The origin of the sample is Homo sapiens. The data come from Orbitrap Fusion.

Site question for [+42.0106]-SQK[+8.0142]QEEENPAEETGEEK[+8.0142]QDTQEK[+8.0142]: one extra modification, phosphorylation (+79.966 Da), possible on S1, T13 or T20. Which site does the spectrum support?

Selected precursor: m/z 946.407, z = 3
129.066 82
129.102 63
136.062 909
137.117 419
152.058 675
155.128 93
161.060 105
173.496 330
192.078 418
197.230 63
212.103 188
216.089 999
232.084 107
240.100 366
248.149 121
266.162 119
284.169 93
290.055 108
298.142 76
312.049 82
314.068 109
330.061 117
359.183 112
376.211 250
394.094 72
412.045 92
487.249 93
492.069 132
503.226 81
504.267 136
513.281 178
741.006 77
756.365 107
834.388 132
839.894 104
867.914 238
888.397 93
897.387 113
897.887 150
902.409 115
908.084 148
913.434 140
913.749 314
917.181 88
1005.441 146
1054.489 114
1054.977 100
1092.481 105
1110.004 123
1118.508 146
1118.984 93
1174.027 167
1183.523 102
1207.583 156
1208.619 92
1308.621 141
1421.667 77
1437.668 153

Evidence: y15(2+) at 867.914, y19(2+) at 1118.508 and y12 at 1437.668. Fits S1. Does not fit T13. Ion(s) y4 at 513.281, y15(2+) at 867.914 and y10 at 1207.583: match for S1, no match for T20. It is on S1, making the peptide [+42.0106]-S[+79.9663]QK[+8.0142]QEEENPAEETGEEK[+8.0142]QDTQEK[+8.0142].

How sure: 0.99
Explained peaks:
ion	m/z
y1-H2O	137.117
y1	155.128
b2-H3PO4	240.100
y2-H2O	266.162
y2	284.169
internal PAE	298.142
b3-H3PO4	376.211
b8-H3PO4(2+)	503.226
b4-H3PO4	504.267
y4	513.281
y6	756.365
y15(2+)	867.914
prec-H3PO4(3+)	913.749
b8-H3PO4	1005.441
y19-NH3(2+)	1110.004
y19(2+)	1118.508
y20-NH3(2+)	1174.027
y10	1207.583
y11	1308.621
y12	1437.668